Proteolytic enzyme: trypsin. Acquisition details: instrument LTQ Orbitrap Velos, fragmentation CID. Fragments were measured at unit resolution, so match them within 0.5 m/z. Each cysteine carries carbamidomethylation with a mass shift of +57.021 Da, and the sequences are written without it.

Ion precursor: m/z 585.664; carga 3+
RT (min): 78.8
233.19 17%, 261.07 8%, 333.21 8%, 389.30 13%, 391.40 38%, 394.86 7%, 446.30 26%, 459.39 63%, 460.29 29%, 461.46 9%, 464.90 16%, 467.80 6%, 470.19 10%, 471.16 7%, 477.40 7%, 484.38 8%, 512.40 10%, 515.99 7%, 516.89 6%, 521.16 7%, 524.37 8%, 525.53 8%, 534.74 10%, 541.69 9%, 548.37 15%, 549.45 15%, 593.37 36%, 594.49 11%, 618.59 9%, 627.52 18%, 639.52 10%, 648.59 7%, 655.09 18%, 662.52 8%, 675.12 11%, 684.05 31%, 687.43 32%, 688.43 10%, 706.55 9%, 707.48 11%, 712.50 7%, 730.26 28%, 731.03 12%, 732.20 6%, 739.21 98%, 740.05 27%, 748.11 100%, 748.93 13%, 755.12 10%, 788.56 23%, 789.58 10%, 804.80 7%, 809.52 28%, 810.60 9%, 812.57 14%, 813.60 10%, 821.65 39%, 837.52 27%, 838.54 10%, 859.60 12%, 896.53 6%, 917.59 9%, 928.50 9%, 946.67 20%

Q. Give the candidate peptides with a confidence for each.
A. LFQLHGISATNIALEK, probability 0.99

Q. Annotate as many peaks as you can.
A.
mz,ion
233.19,a2+
261.07,b2+
389.30,y3+ or b3+
394.86,y7++
460.29,y4+
461.46,y4+ isotope
484.38,b4-H2O+ or b9++
548.37,y15+++
627.52,y12++
639.52,b12-H2O++ or b5+
648.59,b12++
675.12,b13-H2O++ or y13-H2O++
684.05,y13++ or b13++
687.43,y6+
688.43,y6+ isotope
748.11,y14++
788.56,y7+
789.58,y7+ isotope
809.52,b7+
810.60,b7+ isotope
821.65,y15++
859.60,y8+
896.53,b8+
946.67,y9+

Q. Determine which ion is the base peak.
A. At m/z 748.11 the ion is y14++, which denotes the last 14 residues (QLHGISATNIALEK), charge 2+.